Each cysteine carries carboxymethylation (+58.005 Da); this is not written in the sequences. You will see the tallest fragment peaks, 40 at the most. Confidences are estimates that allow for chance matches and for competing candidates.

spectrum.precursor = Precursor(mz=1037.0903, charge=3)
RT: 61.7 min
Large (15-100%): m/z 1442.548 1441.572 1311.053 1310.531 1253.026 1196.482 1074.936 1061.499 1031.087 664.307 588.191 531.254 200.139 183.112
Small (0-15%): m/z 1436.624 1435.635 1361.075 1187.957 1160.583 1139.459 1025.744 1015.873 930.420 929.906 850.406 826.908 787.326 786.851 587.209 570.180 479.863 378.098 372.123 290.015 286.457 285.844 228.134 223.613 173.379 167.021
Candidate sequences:
1. QVCTDINECETGQHNCVPNSVCINTR: 99%
Mods: only the fixed ones | Formula: C121H193N37O51S4 | Theoretical neutral mass: 3108.2529 Da | Precursor error: -1.2 ppm | Explained intensity: 75% | Source protein: Cartilage oligomeric matrix protein (COMP, P49747) | Protein's organism: Homo sapiens
Peak labels: a2 at 200.14, b2 at 228.13, b3-NH3 at 372.12, internal CTD at 378.10, y9++ at 531.25, b5-H2O at 587.21, b5-NH3 at 588.19, y5 at 664.31, y13++ at 786.85, y7 at 850.41, y16++ at 929.91, b17-H2O++ at 1015.87, p-H2O+++ at 1031.09, y9 at 1061.50, y18++ at 1074.94, y19++ at 1139.46, y10 at 1160.58, y20-NH3++ at 1187.96, y20++ at 1196.48, y21++ at 1253.03, y22++ at 1310.53, y23++ at 1361.08, y12 at 1435.64, y24++ at 1441.57

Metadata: The sample was prepared from Homo sapiens. Conditioned medium concentrated on 3 kDa filters, protein quantified by Bradford, trypsin digestion; label-free LC-MS/MS on Ultimate 3000 HPLC with Orbitrap Fusion; Mascot search against human SwissProt. The sample was digested using trypsin. Analysis was carried out on Orbitrap Fusion.